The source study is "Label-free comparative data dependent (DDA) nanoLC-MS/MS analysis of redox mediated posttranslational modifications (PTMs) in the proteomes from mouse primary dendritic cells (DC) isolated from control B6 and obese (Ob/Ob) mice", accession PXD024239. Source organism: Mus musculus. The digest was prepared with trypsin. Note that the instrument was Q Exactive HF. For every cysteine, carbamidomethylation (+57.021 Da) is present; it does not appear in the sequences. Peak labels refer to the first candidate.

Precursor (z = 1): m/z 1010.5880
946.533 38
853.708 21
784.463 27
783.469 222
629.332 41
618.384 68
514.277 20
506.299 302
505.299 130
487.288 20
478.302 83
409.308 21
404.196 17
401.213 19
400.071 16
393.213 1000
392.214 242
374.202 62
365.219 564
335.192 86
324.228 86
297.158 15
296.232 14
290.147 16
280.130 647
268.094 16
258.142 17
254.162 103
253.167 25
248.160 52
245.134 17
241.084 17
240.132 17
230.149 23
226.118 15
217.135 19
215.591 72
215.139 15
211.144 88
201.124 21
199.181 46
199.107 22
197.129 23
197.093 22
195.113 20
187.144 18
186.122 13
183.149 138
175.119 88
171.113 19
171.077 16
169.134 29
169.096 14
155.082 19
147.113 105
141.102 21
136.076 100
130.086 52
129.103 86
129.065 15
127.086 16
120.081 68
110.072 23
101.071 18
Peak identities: Q immonium = 101.071 | y1-H2O = 129.103 | internal-AP-CO = 141.102 | y1 = 147.113 | a2 = 155.082 | internal-AP = 169.096 | internal-IG = 171.113 | internal-PL-CO = 183.149 | internal-PL = 211.144 | y2-H2O = 230.149 | internal-IGS-H2O = 240.132 | y2 = 248.160 | internal-IGS = 258.142 | b3 = 280.130 | internal-PLL = 324.228 | y3 = 335.192 | a4 = 365.219 | y4-H2O = 374.202 | y4 = 392.214 | b4 = 393.213 | a5 = 478.302 | y5-H2O = 487.288 | y5 = 505.299 | b5 = 506.299 | y6 = 618.384
Hits: {"(pyro)-QAPLLIGSTK": 0.99}
Formula: C46H79N11O14
Share of listed intensity explained: 74%
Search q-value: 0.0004
Protein: Fatty acid synthase (Fasn, P19096)
Species: Mus musculus